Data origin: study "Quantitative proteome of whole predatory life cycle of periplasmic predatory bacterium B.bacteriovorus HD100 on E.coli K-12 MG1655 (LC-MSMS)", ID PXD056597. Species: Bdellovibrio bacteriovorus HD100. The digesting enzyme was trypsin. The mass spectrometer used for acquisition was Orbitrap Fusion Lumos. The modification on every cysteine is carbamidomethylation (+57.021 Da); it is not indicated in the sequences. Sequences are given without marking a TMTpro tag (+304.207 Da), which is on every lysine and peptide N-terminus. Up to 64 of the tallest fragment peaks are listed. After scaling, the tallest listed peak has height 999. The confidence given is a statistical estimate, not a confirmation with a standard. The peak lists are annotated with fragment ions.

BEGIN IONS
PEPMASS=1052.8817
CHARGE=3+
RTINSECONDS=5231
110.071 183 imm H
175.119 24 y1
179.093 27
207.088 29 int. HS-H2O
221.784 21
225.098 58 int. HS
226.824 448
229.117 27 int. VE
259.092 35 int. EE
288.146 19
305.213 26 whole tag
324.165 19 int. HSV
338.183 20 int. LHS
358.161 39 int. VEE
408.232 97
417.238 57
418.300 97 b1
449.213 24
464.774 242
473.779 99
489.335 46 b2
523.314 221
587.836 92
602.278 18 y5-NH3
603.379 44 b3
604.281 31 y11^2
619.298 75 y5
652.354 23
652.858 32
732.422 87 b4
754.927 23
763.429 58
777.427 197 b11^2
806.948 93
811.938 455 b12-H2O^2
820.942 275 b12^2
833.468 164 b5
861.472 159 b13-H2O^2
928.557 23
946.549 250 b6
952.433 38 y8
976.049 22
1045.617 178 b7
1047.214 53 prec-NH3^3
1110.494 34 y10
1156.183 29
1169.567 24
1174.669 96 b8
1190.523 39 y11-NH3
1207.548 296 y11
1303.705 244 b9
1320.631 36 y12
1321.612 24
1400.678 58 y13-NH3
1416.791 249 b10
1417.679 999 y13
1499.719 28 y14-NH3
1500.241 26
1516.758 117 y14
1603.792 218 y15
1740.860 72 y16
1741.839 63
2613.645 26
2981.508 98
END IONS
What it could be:
1) LANETLVEELHSVPLPASFGENMQAR	99%
PTMs: only the fixed ones
Theoretical neutral mass: 3155.6246 Da
Matched intensity: 73%
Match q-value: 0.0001
Order not fixed by the main ion series: A17-S18, F19-E21, N22-A25